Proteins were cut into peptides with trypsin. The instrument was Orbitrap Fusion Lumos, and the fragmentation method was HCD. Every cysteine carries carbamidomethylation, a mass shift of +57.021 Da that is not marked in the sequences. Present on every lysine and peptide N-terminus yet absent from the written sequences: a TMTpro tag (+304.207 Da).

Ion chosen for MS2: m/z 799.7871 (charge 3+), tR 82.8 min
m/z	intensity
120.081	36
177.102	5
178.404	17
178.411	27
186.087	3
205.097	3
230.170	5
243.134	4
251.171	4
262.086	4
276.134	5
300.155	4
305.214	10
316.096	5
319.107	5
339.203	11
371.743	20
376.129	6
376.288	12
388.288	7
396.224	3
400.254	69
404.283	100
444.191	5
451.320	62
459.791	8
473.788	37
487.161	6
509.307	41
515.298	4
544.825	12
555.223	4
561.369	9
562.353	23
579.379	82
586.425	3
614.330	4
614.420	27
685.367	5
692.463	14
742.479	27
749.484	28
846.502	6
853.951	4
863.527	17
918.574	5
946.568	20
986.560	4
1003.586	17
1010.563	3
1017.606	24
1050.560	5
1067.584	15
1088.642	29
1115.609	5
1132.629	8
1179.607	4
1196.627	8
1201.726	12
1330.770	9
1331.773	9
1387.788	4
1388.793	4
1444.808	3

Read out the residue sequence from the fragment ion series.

Precursor neutral mass is 2396.339 Da (m/z 799.7871, charge state 3+).

In the y series, reading runs from the C-terminus and begins at water plus a proton (19.018):
y1 451.320: +432.302 = K(+304.21)
y2 579.379: +128.059 = Q
y3 692.463: +113.084 = L/I
y4 749.484: +57.021 = G
y5 863.527: +114.043 = N
y6 1010.563: +147.036 = M(+15.99)
y7 1067.584: +57.021 = G
y8 1196.627: +129.043 = E
Spacing between the final y ion and MH+: 1200.72 = unidentified residues

b ladder, read from the N-terminal end, beginning with a proton (1.007):
b1 404.283: +403.276 = V with the terminal +304.21
b3 614.420: +210.137 = a gap that may be L/I + P (this step gives no order)
b4 742.479: +128.059 = Q
b6 946.568: +204.089 = a gap that may be F + G (this step gives no order)
b7 1017.606: +71.038 = A
b8 1088.642: +71.036 = A
b9 1201.726: +113.084 = L/I
b10 1330.770: +129.044 = E
b11 1387.788: +57.018 = G

These singly charged ions give only part of the sequence: V<210.137>Q<204.089>AALEGM(+15.99)NGLQK. Each L may be isoleucine.

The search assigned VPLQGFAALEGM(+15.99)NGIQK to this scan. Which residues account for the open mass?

210.137 = PL (calculated 210.137)
204.089 = GF (calculated 204.090)
Peptide mass: 2396.338 Da (calculated).

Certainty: firm
Identified fragments: 404.283 b1, 579.379 y2, 451.320 y1, 120.081 imm(F), 1088.642 b8, 749.484 y4, 614.420 b3, 742.479 b4, 1017.606 b7, 562.353 y2-NH3, 946.568 b6, 863.527 y5, 1003.586 y7-CH4SO, 1067.584 y7, 692.463 y3, 376.288 a1, 1201.726 b9, 339.203 internal-PLQ, 305.214 tag ion, 1331.773 b10 M+1, 1330.770 b10, 561.369 y2-H2O, 1196.627 y8, 1132.629 y8-CH4SO, 376.129 internal-GM(+15.99)NG, 846.502 y5-NH3, 319.107 internal-GM(+15.99)N, 276.134 internal-GFA, 1050.560 y7-NH3, 918.574 a6, 177.102 internal-GF-CO, 614.330 internal-PLQGFA, 1388.793 b11 M+1, 243.134 internal-LE, 300.155 internal-LEG, 262.086 internal-M(+15.99)N, 1387.788 b11, 1179.607 y8-NH3, 586.425 a3, 396.224 internal-PLQG, 1010.563 y6, 205.097 internal-GF, 186.087 internal-QG